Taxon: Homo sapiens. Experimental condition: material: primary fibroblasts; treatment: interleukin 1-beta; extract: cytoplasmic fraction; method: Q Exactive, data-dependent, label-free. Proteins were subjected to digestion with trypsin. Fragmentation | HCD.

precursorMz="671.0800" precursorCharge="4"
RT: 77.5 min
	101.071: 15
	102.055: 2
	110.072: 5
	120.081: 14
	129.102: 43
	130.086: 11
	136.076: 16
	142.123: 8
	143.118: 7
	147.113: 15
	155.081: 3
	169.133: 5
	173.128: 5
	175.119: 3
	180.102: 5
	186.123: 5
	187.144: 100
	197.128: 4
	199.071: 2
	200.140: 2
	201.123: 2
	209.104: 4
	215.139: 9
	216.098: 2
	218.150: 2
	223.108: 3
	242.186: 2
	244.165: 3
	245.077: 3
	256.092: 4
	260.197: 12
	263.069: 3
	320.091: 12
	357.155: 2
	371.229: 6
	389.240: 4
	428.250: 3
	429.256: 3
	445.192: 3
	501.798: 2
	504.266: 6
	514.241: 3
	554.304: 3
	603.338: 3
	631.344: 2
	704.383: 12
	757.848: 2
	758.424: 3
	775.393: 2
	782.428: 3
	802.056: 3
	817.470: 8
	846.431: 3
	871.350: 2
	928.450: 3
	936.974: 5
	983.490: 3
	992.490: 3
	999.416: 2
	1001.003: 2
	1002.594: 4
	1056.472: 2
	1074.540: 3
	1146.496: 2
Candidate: TIGDM(+15.99)FQNQDRNQDGKITVDELK (secure, 99%)
Formula: C111H181N33O42S
Precursor error: +5.5 ppm
Cleavages seen: 12 of 22
Source protein: Peptidyl-prolyl cis-trans isomerase FKBP10 (FKBP10, Q96AY3)
Residues: 546-568
Taxon: Homo sapiens
Precursor neutral mass: 2680.291 Da
Order not shown by the fragments: T1-I2, G3-M5, N8-D14, G15-K16
Annotated peaks:
y1 147.11
y2 260.20
y3 389.24
y4 504.27
y5 603.34
y6 704.38
y7 817.47
y9 1002.59
y9^2 501.80
y16^2 936.97
y17^2 1001.00
y18^2 1074.54
b2 215.14
y1-H2O 129.10
y1-NH3 130.09
y2-H2O 242.19
y3-H2O 371.23
y17-NH3^2 992.49
b2-H2O 197.13
a2 187.14
a3 244.17
internal TV-CO 173.13
internal GK 186.12
internal TV 201.12
internal DE 245.08
internal DM(+15.99) 263.07
internal GDM(+15.99) 320.09
internal TVDE 445.19
internal NQDR 514.24
imm. Q 101.07
imm. E 102.06
imm. F 120.08